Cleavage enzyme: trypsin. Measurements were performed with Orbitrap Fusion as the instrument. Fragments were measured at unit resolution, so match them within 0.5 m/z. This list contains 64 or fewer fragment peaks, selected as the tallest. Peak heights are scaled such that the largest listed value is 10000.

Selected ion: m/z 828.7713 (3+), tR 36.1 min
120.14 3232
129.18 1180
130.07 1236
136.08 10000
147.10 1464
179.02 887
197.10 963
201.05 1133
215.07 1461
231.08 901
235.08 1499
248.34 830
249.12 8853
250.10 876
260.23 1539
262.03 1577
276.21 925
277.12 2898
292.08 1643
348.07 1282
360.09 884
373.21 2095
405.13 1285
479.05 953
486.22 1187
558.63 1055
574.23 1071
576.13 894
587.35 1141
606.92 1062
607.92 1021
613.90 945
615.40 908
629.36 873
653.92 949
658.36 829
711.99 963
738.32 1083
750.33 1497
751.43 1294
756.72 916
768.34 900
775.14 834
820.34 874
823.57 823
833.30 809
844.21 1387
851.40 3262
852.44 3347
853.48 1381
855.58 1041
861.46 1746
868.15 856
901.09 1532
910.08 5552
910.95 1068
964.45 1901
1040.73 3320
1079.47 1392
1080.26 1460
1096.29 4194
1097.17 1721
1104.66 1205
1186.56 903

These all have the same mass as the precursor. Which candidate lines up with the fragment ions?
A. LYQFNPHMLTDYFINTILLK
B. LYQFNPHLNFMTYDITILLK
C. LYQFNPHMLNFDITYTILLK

Choice C (LYQFNPHMLNFDITYTILLK). Tally of matched b and y ions: 12 for A, 13 for B and 19 for C.

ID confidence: very strong
Peaks accounted for:
  120.14 imm F
  136.08 imm Y
  147.10 y1
  249.12 a2
  260.23 y2
  277.12 b2
  373.21 y3
  405.13 b3
  486.22 y4
  587.35 y5
  613.90 y10^2+
  750.33 y6
  851.40 y7
  852.44 y14-18^2+
  861.46 y14^2+
  868.15 b14^2+
  910.08 y15^2+
  964.45 y8
  1040.73 y17^2+
  1079.47 y9
  1186.56 y19^2+